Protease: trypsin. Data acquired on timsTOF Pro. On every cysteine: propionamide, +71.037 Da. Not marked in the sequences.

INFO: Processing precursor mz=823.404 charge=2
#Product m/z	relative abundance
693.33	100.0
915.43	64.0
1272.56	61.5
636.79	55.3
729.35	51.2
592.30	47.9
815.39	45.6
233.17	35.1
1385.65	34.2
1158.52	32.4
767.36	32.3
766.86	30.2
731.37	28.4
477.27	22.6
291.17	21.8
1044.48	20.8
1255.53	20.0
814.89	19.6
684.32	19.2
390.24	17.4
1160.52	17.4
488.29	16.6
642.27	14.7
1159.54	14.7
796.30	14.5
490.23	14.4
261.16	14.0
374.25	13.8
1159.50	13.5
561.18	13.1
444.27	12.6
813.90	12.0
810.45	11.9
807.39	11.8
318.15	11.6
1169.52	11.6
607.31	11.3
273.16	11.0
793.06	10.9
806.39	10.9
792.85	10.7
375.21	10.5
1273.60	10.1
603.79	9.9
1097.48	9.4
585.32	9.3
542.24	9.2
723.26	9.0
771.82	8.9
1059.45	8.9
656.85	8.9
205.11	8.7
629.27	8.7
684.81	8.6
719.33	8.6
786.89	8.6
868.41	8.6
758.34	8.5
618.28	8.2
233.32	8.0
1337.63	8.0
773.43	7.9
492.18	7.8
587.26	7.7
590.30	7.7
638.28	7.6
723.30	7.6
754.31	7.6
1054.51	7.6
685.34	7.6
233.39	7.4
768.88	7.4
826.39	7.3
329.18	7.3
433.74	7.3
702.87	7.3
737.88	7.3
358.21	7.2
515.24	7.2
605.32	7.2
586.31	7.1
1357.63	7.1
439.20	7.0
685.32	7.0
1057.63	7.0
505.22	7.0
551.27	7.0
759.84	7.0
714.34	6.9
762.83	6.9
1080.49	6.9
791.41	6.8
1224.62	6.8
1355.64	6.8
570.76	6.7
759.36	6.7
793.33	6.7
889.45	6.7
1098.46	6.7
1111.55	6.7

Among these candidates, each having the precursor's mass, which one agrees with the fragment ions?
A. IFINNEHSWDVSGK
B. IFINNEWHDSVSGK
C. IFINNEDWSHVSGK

The answer is B. In terms of matched b and y ions, the counts are 15 for A, 19 for B and 15 for C.

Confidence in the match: very strong
Fragment matches: {"291.17": "y3", "390.24": "y4", "477.27": "y5", "592.30": "y6", "729.35": "y7", "915.43": "y8", "1044.48": "y9", "1158.52": "y10", "1272.56": "y11", "636.79": "y11^2+", "1385.65": "y12", "693.33": "y12^2+", "766.86": "y13^2+", "261.16": "b2", "374.25": "b3", "488.29": "b4", "731.37": "b6", "1054.51": "b8", "1355.64": "b11", "273.16": "y3-H2O", "570.76": "y10-H2O^2+", "1255.53": "y11-NH3", "684.32": "y12-H2O^2+", "684.81": "y12-NH3^2+", "758.34": "y13-NH3^2+", "714.34": "b6-NH3", "1337.63": "b11-H2O", "233.17": "a2", "814.89": "parent-NH3^2+", "767.36": "y13^2+ iso1"}